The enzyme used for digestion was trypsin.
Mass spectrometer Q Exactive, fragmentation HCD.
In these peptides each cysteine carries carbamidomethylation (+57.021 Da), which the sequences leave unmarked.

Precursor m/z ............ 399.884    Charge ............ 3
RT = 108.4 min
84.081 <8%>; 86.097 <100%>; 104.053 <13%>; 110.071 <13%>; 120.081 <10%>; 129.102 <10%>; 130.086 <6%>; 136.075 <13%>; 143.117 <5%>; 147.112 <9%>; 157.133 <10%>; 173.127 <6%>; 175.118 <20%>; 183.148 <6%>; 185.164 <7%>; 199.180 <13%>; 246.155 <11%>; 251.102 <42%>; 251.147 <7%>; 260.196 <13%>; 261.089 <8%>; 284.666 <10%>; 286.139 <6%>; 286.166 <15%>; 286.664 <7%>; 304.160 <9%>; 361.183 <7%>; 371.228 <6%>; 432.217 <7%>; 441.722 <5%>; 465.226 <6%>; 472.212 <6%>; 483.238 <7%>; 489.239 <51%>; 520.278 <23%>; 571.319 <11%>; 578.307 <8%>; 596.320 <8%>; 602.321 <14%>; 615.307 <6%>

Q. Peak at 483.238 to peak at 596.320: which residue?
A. Difference 113.082, in line with leucine or isoleucine (L/I) (residue mass 113.084).

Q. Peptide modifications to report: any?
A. No, there is none to report.

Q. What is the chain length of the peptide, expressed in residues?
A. Number of residues: 10.

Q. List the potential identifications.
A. MLHTLLGQER 99%

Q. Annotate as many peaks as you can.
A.
175.118 → y1
304.160 → y2
432.217 → y3
489.239 → y4
602.321 → y5
483.238 → b4
596.320 → b5
472.212 → y4-NH3
465.226 → b4-H2O
578.307 → b5-H2O
251.147 → internal-LH
86.097 → immonium L/I
104.053 → immonium M
110.071 → immonium H

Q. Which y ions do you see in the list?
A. y1, y2, y3, y4 and y5.

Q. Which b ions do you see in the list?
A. b4 and b5.

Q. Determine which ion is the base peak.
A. The peak at m/z 86.097 is assigned to immonium L/I, which represents the immonium ion of leucine or isoleucine.

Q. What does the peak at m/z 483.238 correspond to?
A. m/z 483.238 is due to b4, that is, the first 4 residues (MLHT), charge 1+.